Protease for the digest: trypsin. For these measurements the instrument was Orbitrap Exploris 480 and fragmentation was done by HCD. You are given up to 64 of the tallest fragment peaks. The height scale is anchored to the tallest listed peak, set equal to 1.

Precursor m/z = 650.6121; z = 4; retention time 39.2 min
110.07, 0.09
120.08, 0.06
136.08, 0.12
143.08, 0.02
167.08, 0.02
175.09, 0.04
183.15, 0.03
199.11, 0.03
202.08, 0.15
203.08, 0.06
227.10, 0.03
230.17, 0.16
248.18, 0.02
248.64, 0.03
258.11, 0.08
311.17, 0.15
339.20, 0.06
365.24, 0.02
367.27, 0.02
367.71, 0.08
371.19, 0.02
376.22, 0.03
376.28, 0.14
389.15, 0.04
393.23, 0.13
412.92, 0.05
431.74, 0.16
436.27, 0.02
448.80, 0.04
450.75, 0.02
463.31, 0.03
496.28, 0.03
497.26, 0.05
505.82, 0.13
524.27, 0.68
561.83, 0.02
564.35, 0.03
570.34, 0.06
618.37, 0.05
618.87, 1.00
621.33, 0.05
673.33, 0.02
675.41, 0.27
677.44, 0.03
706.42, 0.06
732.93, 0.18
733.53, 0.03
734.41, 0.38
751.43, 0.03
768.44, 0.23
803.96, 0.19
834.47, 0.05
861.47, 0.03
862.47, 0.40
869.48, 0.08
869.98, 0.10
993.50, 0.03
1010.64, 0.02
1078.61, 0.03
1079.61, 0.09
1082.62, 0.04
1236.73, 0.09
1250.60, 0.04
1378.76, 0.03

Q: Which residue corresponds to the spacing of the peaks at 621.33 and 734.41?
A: With a residue mass of 113.08, leucine or isoleucine (L/I) matches the gap of 113.08.

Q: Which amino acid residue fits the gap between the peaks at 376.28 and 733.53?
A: For a gap of 357.25, the match is lysine (K) with a TMT 6/10/11-plex tag, with residue mass 357.26.

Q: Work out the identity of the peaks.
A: 376.28 is y1, 733.53 is y2, 367.27 is y2²⁺, 448.80 is y3²⁺, 1010.64 is y4, 505.82 is y4²⁺, 570.34 is y5²⁺, 1236.73 is y6, 618.87 is y6²⁺, 412.92 is y6³⁺, 675.41 is y7²⁺, 732.93 is y8²⁺, 768.44 is y9²⁺, 803.96 is y10²⁺, 869.48 is y11²⁺, 393.23 is b1, 524.27 is b2, 621.33 is b3, 734.41 is b4, 862.47 is b5, 993.50 is b6, 1250.60 is b9, 561.83 is y5-NH3²⁺, 365.24 is a1, 496.28 is a2, 834.47 is a5, 143.08 is AA internal, 175.09 is MA-CO internal, 199.11 is PE-CO internal, 203.08 is MA internal, 227.10 is PE internal, 258.11 is AAD internal, 339.20 is PLQ internal, 371.19 is AADL internal, 389.15 is MAAD internal, 136.08 is imm(Y), 230.17 is tag ion, 869.98 is y11²⁺ iso1

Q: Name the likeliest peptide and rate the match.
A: [TMT6plex]-YMPLQMAADLPENYK[TMT6plex]K[TMT6plex] (almost certain)

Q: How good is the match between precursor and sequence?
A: The calculated m/z equals 650.6112; accordingly, the error equals +1.3 ppm.

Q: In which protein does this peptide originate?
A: Alpha-glucosidase (AOB46_05585, A0A0N0IXJ7, Chryseobacterium indologenes), residues 585 to 600; the same sequence is also encoded elsewhere (other genes: 5).

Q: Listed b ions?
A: b1, b2, b3, b4, b5, b6 and b9.

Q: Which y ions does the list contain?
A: y1, y2, y3, y4, y5, y6, y7, y8, y9, y10 and y11.